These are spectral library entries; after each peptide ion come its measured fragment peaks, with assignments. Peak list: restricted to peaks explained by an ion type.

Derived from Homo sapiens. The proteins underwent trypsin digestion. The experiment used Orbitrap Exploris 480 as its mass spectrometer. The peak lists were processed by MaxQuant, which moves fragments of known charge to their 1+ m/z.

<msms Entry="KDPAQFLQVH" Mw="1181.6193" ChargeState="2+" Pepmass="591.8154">
<mz_array>110.071 120.081 156.077 226.119 244.129 255.144 540.280 643.351 670.323 685.365 771.420 939.502 1054.526</mz_array>
<intensity_array>34 43 62 21 18 10 16 21 10 14 10 100 10</intensity_array>
<annotation>"Imm-H" "Imm-F" "y1" "b2-H2O" "b2" "y2" "b5" "y5" "b6-NH3" "PAQFLQ internal" "y6" "y8" "y9"</annotation>
</msms>
Assignment confidence: confident

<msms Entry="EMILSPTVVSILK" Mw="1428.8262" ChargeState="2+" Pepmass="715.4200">
<mz_array>129.102 130.086 147.113 173.128 185.092 199.181 201.124 227.176 233.096 260.196 261.090 298.177 356.163 374.174 428.779 460.310 463.287 484.277 559.387 856.553 943.583 1056.670 1169.756</mz_array>
<intensity_array>33 6 10 6 13 10 13 11 36 8 68 6 20 24 16 9 6 6 7 90 100 71 23</intensity_array>
<annotation>"y1-H2O" "y1-NH3" "y1" "LS-CO internal" "SP internal" "IL-CO internal" "LS internal" "IL internal" "a2" "y2" "b2" "LSP internal" "b3-H2O" "b3" "y8++" "y4" "y9-H2O++" "PTVVS internal" "y5" "y8" "y9" "y10" "y11"</annotation>
</msms>
Assignment confidence: confident

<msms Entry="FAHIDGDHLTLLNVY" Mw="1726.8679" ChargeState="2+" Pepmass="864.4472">
<mz_array>110.071 120.080 136.076 356.171 893.397 1006.476 1070.547 1089.512 1107.522 1202.593 1220.603 1333.687 1419.739 1429.719 1447.731 1492.750 1518.797 1546.804</mz_array>
<intensity_array>15 12 36 21 10 10 36 21 44 42 63 43 13 13 100 7 7 36</intensity_array>
<annotation>"Imm-H" "Imm-F" "Imm-Y" "b3" "b8" "b9" "y9-NH3" "b10-H2O" "b10" "b11-H2O" "b11" "b12" "a13" "b13-H2O" "b13" "y13-NH3" "a14" "b14"</annotation>
</msms>
Assignment confidence: probable

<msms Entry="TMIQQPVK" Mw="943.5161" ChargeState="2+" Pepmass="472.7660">
<mz_array>129.102 130.087 147.113 205.101 233.095 343.235 582.329 599.353 712.436 843.478</mz_array>
<intensity_array>27 14 32 62 27 37 11 24 100 19</intensity_array>
<annotation>"y1-H2O" "y1-NH3" "y1" "a2" "b2" "y3" "y5-NH3" "y5" "y6" "y7"</annotation>
</msms>
Assignment confidence: confident